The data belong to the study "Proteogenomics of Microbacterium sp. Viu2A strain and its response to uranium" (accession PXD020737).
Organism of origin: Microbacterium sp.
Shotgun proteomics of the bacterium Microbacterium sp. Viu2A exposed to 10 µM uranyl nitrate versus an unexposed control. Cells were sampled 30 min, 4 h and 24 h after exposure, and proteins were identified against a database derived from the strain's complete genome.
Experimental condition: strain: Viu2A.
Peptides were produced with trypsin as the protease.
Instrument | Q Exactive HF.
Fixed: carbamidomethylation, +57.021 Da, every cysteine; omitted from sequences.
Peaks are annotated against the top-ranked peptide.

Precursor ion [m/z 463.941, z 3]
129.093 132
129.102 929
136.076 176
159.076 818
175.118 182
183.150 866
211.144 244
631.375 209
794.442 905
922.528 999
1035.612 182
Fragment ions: y1 +R = 175.118 | y5 = 631.375 | y6 +Y = 794.442 | y7 +K = 922.528 | y8 +I = 1035.612 | b2 +TG = 159.076 | internal PI-CO = 183.150 | internal PI = 211.144 | imm(Y) = 136.076
Best candidate: TGVPIKYETILR [99%]
Mods: none
Formula: C64H108N16O18
Theoretical neutral mass: 1388.8028 Da
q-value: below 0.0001
Neutral mass: 1388.801 Da